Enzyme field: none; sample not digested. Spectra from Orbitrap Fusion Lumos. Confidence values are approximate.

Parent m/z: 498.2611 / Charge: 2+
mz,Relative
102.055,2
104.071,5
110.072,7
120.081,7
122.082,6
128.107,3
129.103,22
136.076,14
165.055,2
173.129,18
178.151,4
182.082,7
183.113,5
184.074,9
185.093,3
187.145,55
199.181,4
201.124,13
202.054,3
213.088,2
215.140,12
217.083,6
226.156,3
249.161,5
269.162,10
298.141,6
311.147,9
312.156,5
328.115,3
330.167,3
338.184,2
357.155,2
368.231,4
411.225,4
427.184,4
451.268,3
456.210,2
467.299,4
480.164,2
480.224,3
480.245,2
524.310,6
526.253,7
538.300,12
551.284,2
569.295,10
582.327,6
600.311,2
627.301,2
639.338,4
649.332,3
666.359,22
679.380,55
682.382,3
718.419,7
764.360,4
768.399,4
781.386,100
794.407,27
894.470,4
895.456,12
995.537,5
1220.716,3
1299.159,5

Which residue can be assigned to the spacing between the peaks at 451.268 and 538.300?
Gap: 87.032 | Match: serine (S) | Residue mass: 87.032

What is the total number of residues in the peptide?
It has 8 residues.

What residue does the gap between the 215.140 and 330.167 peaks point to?
gap=115.027; residue=aspartate (D); residue mass=115.027

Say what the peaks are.
182.082	y1
338.184	y2
451.268	y3
538.300	y4
666.359	y5
781.386	y6
894.470	y7
215.140	b2
330.167	b3
649.332	y5-NH3
764.360	y6-NH3
312.156	b3-H2O
187.145	a2
173.129	int SL-CO
183.113	int SL-H2O
201.124	int SL
136.076	Imm-Y

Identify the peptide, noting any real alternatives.
1. TLDQSLRY | near certain

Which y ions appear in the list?
y1, y2, y3, y4, y5, y6 and y7.